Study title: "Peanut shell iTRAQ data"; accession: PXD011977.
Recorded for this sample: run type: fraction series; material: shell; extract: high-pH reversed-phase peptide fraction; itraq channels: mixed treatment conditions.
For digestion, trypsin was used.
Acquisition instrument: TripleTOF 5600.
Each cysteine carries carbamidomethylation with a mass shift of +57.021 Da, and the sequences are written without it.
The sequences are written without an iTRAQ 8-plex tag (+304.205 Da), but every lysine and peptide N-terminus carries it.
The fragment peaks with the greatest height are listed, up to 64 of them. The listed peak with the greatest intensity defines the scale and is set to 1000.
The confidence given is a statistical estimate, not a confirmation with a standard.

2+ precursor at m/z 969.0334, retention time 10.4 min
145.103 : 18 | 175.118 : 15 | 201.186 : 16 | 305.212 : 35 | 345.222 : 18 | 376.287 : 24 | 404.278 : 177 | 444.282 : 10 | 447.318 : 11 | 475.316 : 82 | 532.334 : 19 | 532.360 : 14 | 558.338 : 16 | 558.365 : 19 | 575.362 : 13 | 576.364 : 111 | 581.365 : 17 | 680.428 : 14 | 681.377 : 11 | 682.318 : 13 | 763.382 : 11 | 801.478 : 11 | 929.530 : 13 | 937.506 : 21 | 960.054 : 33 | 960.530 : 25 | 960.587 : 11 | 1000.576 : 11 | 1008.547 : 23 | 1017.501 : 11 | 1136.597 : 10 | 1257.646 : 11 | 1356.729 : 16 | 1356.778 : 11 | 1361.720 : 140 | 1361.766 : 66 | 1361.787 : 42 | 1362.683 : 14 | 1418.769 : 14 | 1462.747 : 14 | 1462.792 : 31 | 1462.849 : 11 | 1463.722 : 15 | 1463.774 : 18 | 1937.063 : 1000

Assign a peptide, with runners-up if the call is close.
1) VATPQQAQEVHVAVR | 99%

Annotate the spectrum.
y1: 175.118
whole tag: 305.212
y3: 345.222
a1: 376.287
b1: 404.278
y4: 444.282
a2: 447.318
b2: 475.316
b3-H2O: 558.365
b3: 576.364
y5: 581.365
y6: 680.428
y12 2+: 681.377
PQQAQE internal: 682.318
b5: 801.478
b6: 929.530
y8: 937.506
precursor-H2O 2+: 960.054
precursor-NH3 2+: 960.530
b7: 1000.576
y9: 1008.547
y10: 1136.597
b9: 1257.646
b10: 1356.729
y12: 1361.720
y13: 1462.792
y13 isotope: 1463.774
precursor: 1937.063

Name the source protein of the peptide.
Triosephosphate isomerase (Ahy_B06g082725, A0A444YP41), residues 256 to 270 (shared; other genes: 1).

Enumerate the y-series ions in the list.
y1, y3, y4, y5, y6, y8, y9, y10, y12 and y13.

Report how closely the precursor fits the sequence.
Theoretical m/z 969.0471; mass error -14.2 ppm.